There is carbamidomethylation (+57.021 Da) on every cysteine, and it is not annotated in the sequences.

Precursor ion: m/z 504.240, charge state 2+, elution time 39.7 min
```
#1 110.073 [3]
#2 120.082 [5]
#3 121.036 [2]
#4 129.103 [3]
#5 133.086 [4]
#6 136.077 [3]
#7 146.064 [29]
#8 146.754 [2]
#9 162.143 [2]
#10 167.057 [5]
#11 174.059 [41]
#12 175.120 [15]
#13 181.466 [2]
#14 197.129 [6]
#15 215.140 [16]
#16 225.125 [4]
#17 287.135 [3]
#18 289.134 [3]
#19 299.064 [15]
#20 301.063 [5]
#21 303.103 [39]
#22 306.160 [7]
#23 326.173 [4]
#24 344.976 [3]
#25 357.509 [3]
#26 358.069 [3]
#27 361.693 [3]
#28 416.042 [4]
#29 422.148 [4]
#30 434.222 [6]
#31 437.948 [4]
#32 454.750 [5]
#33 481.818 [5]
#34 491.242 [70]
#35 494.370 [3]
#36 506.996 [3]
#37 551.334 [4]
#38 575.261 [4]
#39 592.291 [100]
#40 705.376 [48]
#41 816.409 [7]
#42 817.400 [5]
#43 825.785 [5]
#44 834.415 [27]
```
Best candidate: (+42.01)-MELTGQMR - 0.99
Molecular formula: C40H70N12O14S2; Matched intensity: 79%; Bonds covered: 7 of 7; Protein match: Protein RD3 (RD3, Q7Z3Z2); Order taken from the database: none
Labelled peaks:
ion	m/z
a1+	146.064
b1+	174.059
y1+	175.120
internal-LT-H2O	197.129
internal-LT	215.140
internal-TGQ	287.135
y2-NH3+	289.134
b2+	303.103
y2+	306.160
y3+	434.222
y4+	491.242
y5-NH3+	575.261
y5+	592.291
y6+	705.376
y7-H2O+	816.409
y7+	834.415

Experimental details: organism=Homo sapiens. The technique used to fragment the peptides was HCD.